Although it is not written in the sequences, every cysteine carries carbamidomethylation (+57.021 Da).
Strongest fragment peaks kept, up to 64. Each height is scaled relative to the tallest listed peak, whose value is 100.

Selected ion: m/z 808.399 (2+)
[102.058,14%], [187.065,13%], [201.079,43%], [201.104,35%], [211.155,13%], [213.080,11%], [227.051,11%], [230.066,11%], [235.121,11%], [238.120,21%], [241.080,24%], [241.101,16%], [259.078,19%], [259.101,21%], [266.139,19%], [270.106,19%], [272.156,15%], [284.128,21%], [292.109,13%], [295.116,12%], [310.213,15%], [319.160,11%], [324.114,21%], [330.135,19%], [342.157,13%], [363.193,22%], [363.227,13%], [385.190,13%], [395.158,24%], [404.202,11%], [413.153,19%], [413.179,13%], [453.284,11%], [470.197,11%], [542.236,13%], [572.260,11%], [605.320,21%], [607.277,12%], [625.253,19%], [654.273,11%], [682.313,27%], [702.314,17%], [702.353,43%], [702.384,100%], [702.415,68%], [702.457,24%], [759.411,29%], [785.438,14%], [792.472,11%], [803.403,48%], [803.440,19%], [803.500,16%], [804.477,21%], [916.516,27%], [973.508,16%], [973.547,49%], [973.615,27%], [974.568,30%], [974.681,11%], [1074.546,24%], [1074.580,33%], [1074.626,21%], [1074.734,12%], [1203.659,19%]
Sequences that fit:
* (-17.03)-QTAEETGLTPLETSR, 0.99
Modified residues: cyclisation to pyroglutamate on the N-terminus | Theoretical neutral mass: 1614.7737 Da | Matched intensity: 34% | Order taken from the database: Q1-T2, L11-E12, T13-R15
Matched peaks:
[102.058,14%] Imm-E, [187.065,13%] n/a, [201.079,43%] n/a, [201.104,35%] n/a, [211.155,13%] n/a, [213.080,11%] b_2, [227.051,11%] n/a, [230.066,11%] n/a, [235.121,11%] n/a, [238.120,21%] n/a, [241.080,24%] n/a, [241.101,16%] n/a, [259.078,19%] n/a, [259.101,21%] n/a, [266.139,19%] n/a, [270.106,19%] n/a, [272.156,15%] n/a, [284.128,21%] b_3, [292.109,13%] n/a, [295.116,12%] n/a, [310.213,15%] n/a, [319.160,11%] n/a, [324.114,21%] n/a, [330.135,19%] internal AEE, [342.157,13%] n/a, [363.193,22%] y_3, [363.227,13%] n/a, [385.190,13%] n/a, [395.158,24%] b_4-H2O, [404.202,11%] n/a, [413.153,19%] n/a, [413.179,13%] b_4, [453.284,11%] n/a, [470.197,11%] n/a, [542.236,13%] n/a, [572.260,11%] n/a, [605.320,21%] y_5, [607.277,12%] n/a, [625.253,19%] b_6-H2O, [654.273,11%] n/a, [682.313,27%] n/a, [702.314,17%] n/a, [702.353,43%] y_13^2, [702.384,100%] y_6, [702.415,68%] n/a, [702.457,24%] n/a, [759.411,29%] n/a, [785.438,14%] y_7-H2O, [792.472,11%] n/a, [803.403,48%] n/a, [803.440,19%] y_7, [803.500,16%] n/a, [804.477,21%] n/a, [916.516,27%] y_8, [973.508,16%] n/a, [973.547,49%] y_9, [973.615,27%] n/a, [974.568,30%] n/a, [974.681,11%] n/a, [1074.546,24%] n/a, [1074.580,33%] y_10, [1074.626,21%] n/a, [1074.734,12%] n/a, [1203.659,19%] y_11

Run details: Conditions of this sample: run type: fraction series; organism: Homo sapiens; strain: HEK293T; material: cells; extract: TrypN digest, SCX salt gradient fractionation; fraction: SCX fraction 4. Digest: trypsin. Spectra from Orbitrap Fusion Lumos.